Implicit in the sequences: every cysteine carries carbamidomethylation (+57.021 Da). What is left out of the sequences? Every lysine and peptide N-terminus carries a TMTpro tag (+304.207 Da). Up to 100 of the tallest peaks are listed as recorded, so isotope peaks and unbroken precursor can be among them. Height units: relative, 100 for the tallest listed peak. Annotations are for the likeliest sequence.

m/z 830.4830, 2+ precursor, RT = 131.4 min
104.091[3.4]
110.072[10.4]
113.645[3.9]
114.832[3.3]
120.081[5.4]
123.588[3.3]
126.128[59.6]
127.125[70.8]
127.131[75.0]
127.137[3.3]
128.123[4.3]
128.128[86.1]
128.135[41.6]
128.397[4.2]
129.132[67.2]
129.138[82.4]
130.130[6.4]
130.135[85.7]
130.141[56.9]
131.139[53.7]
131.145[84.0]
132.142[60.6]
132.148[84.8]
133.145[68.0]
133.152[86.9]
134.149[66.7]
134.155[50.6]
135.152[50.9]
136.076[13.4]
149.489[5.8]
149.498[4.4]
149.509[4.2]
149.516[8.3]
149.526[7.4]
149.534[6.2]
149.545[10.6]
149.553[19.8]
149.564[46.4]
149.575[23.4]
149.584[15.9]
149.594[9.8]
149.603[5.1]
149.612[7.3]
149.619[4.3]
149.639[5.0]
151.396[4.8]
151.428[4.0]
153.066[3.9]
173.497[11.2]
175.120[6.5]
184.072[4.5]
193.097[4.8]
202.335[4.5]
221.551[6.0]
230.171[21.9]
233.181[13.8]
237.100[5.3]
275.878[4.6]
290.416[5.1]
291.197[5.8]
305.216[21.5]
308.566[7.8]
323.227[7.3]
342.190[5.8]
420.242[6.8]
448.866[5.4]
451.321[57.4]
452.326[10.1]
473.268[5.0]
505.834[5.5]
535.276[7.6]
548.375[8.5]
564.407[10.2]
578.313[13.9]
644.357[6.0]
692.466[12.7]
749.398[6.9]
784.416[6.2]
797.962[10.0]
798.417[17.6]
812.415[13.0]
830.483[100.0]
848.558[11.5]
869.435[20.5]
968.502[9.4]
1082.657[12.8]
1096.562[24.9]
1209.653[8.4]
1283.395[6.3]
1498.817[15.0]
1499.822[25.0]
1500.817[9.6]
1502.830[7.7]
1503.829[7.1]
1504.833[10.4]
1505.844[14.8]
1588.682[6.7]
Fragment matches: 451.321 y1; 564.407 y2; 692.466 y3; 848.558 y5; 1082.657 y7; 578.313 b3; 812.415 b5; 869.435 b6; 968.502 b7; 1096.562 b8; 1209.653 b9; 784.416 a5; 830.483 p++; 120.081 immonium F; 305.216 intact tag; 126.128 reporter ion; 127.125 reporter ion; 127.131 reporter ion; 127.137 reporter ion; 128.123 reporter ion; 128.128 reporter ion; 128.135 reporter ion; 129.132 reporter ion; 129.138 reporter ion; 130.130 reporter ion; 130.135 reporter ion; 130.141 reporter ion; 131.139 reporter ion; 131.145 reporter ion; 132.142 reporter ion; 132.148 reporter ion; 133.145 reporter ion; 133.152 reporter ion; 134.149 reporter ion; 134.155 reporter ion; 135.152 reporter ion; 452.326 y1 isotope
Best hit: GTDSFGVQIK
Estimated probability: 0.99
Molecular formula: C62[13C]14H124N14[15N]4O22; Intensity explained: 75%; Bonds covered: 6 of 9; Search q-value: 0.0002; Protein's organism: Mus musculus; Observed mass: 1658.951 Da; Order taken from the database: G1-D3, S4-F5

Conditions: The sample was prepared from Mus musculus. Proteins were proteolysed with trypsin. Instrument: Orbitrap Fusion, HCD.